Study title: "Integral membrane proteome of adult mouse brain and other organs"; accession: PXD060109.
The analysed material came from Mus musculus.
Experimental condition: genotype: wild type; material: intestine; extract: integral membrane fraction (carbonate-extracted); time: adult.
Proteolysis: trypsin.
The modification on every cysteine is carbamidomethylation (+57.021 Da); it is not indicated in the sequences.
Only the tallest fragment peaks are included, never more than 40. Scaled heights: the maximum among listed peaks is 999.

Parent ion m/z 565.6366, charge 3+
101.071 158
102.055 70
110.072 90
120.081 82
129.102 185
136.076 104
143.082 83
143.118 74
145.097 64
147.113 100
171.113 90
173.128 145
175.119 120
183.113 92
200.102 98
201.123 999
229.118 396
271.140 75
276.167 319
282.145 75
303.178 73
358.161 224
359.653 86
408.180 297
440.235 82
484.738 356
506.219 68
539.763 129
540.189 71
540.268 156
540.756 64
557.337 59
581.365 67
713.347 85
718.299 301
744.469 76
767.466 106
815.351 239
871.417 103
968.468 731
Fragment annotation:
- y1 +R, 175.12
- y2 +T, 276.17
- y4 +DD, 506.22
- y6 +PD, 718.30
- y6^2, 359.65
- y7 +P, 815.35
- y7^2, 408.18
- b2 +TV, 201.12
- b7, 767.47
- b2-H2O, 183.11
- a2, 173.13
- imm E, 102.06
Peptide matches:
1. TVVKEPLLPPDDDTR (confidence 0.99)
PTMs: none; Formula: C74H123N19O26; Mass error: -0.4 ppm; Share of listed intensity explained: 42%; Bond coverage: 7 of 14; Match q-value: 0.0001; From protein: Cadherin-1 (Cdh1, P09803); Location: 737-751; Organism: Mus musculus; Measured neutral mass: 1693.888 Da